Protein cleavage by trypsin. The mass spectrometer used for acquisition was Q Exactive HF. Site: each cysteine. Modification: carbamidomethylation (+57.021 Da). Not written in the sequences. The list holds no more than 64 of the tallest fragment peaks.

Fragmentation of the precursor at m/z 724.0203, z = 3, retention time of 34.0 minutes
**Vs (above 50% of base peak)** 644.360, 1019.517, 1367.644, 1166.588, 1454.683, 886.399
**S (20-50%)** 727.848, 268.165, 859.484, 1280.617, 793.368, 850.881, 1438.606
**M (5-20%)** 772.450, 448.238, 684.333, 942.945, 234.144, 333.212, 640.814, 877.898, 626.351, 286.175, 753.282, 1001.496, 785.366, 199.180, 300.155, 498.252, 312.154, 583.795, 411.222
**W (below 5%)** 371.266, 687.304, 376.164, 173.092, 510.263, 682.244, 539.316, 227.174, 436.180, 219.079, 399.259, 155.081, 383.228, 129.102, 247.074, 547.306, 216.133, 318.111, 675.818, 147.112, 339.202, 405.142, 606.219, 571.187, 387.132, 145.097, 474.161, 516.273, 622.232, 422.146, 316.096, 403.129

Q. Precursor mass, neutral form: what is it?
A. 2169.039 Da, where the mass equals 3 times (m/z − 1.00728).

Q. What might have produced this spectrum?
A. ATLIADMSSNFCSKPVDVSK, 99%

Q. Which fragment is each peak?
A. y6 at 644.360 | y9 at 1019.517 | y10 at 1166.588 | y13 at 1454.683 | y16 2+ at 886.399 | y13 2+ at 727.848 | b3-H2O at 268.165 | y8 at 859.484 | y11 at 1280.617 | y14 2+ at 793.368 | y15 2+ at 850.881 | y7 at 772.450 | y4 at 448.238 | y12 2+ at 684.333 | y17 2+ at 942.945 | y2 at 234.144 | y3 at 333.212 | y11 2+ at 640.814 | y6-H2O at 626.351 | b3 at 286.175 | y9-H2O at 1001.496 | int. LI-CO at 199.180 | int. IAD at 300.155 | int. PVDVS at 498.252 | int. PVD at 312.154 | y10 2+ at 583.795 | int. PVDV at 411.222 | a4 at 371.266 | int. CSK at 376.164 | b2 at 173.092 | y9 2+ at 510.263 | int. LI at 227.174 | int. SSNF at 436.180 | int. MS at 219.079 | b4 at 399.259 | b2-H2O at 155.081 | y1-H2O at 129.102 | int. DM at 247.074 | y5 at 547.306 | y2-H2O at 216.133 | int. ADM at 318.111 | y12-NH3 2+ at 675.818 | y1 at 147.112 | int. ADMS at 405.142 | a2 at 145.097 | int. NFC at 422.146

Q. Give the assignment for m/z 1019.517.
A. m/z 1019.517 represents y9, namely the last 9 residues (CSKPVDVSK), charge 1+.

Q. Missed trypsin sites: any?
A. No missed sites.